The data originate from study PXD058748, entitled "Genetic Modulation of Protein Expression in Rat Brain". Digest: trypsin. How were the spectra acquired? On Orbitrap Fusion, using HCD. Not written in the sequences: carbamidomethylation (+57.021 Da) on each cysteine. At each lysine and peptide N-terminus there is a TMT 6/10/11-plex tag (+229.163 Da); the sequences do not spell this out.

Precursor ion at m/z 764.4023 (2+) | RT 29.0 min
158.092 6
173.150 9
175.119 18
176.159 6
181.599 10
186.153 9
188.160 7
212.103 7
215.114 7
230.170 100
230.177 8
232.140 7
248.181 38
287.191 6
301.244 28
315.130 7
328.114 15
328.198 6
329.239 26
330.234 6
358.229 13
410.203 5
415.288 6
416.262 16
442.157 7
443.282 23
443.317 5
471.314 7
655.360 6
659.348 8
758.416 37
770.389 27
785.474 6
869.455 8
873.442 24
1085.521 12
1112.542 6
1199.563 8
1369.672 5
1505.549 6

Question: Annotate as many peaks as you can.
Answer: 175.119 [y1], 232.140 [y2], 416.262 [y4], 659.348 [y7], 758.416 [y8], 873.442 [y9], 1085.521 [y11], 1199.563 [y12], 329.239 [b1], 443.282 [b2], 655.360 [b4], 770.389 [b5], 869.455 [b6], 1112.542 [b9], 158.092 [y1-NH3], 215.114 [y2-NH3], 328.198 [y3-NH3], 301.244 [a1], 415.288 [a2], 212.103 [internal NP], 315.130 [internal GGEA], 328.114 [internal PDD], 442.157 [internal NPDD], 230.170 [whole tag]

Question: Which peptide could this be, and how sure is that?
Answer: VNPDDVGGEALGR (confidence 99%)

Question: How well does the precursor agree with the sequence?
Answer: The calculated m/z comes out at 764.4019, for an error of +0.6 ppm.

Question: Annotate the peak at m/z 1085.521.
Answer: The ion at m/z 1085.521 is y11, corresponding to the last 11 residues (PDDVGGEALGR), charge 1+.

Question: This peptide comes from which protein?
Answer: Hemoglobin subunit beta-1 (Hbb, P02091), residues 19 to 31 (not unique: other genes encoding it, 1).